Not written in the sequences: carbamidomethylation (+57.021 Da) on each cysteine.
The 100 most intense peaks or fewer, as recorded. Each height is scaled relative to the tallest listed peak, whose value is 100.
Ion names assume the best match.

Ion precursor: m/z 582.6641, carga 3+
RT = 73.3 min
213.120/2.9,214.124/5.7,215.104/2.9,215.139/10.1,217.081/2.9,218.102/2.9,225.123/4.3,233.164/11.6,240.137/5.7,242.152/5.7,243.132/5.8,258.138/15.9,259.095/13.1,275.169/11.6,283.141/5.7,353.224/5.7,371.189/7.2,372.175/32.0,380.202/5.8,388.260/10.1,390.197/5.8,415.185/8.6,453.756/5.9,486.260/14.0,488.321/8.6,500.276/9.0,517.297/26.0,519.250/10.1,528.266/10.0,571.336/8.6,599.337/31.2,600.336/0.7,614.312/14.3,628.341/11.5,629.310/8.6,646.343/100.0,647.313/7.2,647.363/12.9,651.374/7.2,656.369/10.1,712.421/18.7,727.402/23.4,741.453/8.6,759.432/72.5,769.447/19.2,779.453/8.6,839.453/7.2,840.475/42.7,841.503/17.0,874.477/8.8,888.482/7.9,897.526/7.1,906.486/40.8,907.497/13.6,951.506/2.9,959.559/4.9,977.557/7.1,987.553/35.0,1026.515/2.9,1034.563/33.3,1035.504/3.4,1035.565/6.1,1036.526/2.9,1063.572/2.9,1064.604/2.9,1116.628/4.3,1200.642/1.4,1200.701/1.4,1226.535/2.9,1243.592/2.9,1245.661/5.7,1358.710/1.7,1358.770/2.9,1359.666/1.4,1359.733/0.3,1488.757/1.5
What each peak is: 275.17 is y2; 388.26 is y3; 517.30 is y4; 646.34 is y5; 759.43 is y6; 906.49 is y7; 453.76 is y7++; 1034.56 is y9; 486.26 is b4; 599.34 is b5; 712.42 is b6; 769.45 is b7; 840.48 is b8; 987.55 is b9; 1358.71 is b12; 500.28 is y4-NH3; 628.34 is y5-H2O; 629.31 is y5-NH3; 888.48 is y7-H2O; 727.40 is b13-H2O++; 741.45 is a7; 959.56 is a9; 242.15 is int. LQ; 259.10 is int. EE; 372.18 is int. EEI; 519.25 is int. FIEE; 600.34 is b5 iso1; 907.50 is y7 iso1; 1035.57 is y9 iso1
Likeliest peptide: VKEEIIGAFIEELQK (99%)
Mods: none | Elemental formula: C80H132N18O25 | Calculated mass: 1744.9611 Da | Mass error: +5.4 ppm | Matched intensity: 68% | Backbone bonds with an ion: 10 of 14 | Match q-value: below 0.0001 | Order not shown by the fragments: V1-E4, Q14-K15

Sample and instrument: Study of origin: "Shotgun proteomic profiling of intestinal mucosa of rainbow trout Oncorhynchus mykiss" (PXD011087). Sample source (organism): Oncorhynchus mykiss. The sample was digested using trypsin. Data acquired on TripleTOF 5600.